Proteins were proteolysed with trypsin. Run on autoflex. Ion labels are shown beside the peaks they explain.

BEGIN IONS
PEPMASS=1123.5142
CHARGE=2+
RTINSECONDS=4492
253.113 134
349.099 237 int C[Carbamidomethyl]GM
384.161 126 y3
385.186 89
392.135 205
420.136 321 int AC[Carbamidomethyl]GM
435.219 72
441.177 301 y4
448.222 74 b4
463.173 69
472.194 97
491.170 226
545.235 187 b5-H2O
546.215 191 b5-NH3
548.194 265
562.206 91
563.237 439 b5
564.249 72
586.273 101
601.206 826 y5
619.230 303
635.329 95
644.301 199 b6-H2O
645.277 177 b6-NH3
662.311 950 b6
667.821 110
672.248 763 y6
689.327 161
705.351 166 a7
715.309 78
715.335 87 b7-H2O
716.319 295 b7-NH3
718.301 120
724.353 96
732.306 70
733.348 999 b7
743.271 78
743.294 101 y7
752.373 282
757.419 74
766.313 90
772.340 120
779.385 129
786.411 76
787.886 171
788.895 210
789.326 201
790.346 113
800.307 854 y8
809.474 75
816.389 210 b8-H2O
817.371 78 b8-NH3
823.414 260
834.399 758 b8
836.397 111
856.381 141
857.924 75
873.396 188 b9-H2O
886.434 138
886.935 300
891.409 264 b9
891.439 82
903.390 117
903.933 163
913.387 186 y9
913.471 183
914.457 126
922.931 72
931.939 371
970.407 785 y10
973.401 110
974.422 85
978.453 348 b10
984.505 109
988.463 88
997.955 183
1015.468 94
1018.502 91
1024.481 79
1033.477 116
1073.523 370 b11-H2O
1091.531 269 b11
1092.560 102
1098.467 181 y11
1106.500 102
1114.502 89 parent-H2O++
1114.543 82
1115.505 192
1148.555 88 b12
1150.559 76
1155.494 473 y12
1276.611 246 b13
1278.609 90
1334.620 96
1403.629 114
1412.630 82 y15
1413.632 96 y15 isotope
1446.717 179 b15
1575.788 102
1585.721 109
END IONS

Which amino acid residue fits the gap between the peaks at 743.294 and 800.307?
With a residue mass of 57.021, glycine (G) matches the gap of 57.013.

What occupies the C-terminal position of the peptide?
Tyrosine, symbol Y.

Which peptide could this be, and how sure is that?
QAFTDVATGSLGQGLGAAC[Carbamidomethyl]GMAY
Probability correct: 99%

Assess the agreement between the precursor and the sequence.
Error -0.2 ppm vs. calculated m/z 1123.5145.

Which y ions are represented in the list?
y3, y4, y5, y6, y7, y8, y9, y10, y11, y12 and y15.